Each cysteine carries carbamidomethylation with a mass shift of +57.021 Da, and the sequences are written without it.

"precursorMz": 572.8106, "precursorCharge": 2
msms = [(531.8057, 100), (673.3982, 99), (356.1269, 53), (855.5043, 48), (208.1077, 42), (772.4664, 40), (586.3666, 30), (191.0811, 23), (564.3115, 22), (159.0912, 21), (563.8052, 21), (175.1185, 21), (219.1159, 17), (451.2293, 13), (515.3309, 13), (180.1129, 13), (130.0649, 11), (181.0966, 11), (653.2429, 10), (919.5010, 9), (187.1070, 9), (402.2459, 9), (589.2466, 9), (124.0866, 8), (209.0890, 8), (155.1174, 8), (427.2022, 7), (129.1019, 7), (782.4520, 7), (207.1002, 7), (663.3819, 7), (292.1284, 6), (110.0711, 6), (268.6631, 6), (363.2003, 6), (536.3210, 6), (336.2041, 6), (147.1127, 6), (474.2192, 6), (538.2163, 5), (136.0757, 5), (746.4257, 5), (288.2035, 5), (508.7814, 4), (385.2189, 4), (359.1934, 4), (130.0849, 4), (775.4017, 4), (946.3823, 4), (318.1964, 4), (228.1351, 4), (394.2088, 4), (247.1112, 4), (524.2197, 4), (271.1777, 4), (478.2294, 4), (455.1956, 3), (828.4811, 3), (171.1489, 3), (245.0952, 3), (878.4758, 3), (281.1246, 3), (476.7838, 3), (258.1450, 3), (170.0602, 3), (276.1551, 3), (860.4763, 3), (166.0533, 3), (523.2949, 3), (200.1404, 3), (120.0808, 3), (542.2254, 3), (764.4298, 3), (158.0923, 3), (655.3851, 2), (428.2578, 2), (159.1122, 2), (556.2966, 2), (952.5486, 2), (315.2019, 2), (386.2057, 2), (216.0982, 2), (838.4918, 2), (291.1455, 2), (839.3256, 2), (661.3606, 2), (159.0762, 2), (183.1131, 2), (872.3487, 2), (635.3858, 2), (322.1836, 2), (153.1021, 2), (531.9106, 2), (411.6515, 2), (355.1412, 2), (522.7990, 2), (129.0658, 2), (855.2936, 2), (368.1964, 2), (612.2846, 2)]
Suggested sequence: QPM(+15.99)VSALNIR
P(correct): 99%
Could also be: nothing close
Modified residues: oxidation on M3
Elemental formula: C48H85N15O15S
Precursor mass error: -0.3 ppm
Explained intensity: 54%
Taxon: Homo sapiens
Assigned peaks: 673.3982 y6, 356.1269 b3-NH3, 855.5043 y8-CH4SO, 208.1077 b2-H2O, 772.4664 y7, 586.3666 y5, 564.3115 parent-H2O(2+) 13C, 563.8052 parent-H2O(2+), 175.1185 y1, 219.1159 internal-M(+15.99)V-CO, 515.3309 y4, 919.5010 y8, 187.1070 internal-VS, 402.2459 y3, 209.0890 b2-NH3, 288.2035 y2, 508.7814 y9(2+), 385.2189 y3-NH3, 228.1351 internal-LN, 247.1112 internal-M(+15.99)V, 271.1777 y2-NH3, 455.1956 b4-NH3, 245.0952 internal-PM(+15.99), 476.7838 y9-CH4SO(2+), 258.1450 internal-VSA, 200.1404 internal-LN-CO, 542.2254 b5-NH3, 158.0923 y1-NH3, 655.3851 y6-H2O, 159.1122 internal-VS-CO, 386.2057 internal-SALN, 159.0762 internal-SA, 355.1412 b3-H2O, 612.2846 b6-H2O

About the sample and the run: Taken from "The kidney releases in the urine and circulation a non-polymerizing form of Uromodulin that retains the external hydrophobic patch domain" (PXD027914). The sample was sourced from Homo sapiens. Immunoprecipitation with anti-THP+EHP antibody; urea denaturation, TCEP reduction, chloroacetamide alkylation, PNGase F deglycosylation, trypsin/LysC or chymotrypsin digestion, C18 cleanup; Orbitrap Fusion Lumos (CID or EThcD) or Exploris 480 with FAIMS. The sample: material: urine; method: Orbitrap Exploris 480, FAIMS 3 compensation voltages, 180 min gradient. Proteins were subjected to digestion with trypsin. Acquired with HCD fragmentation.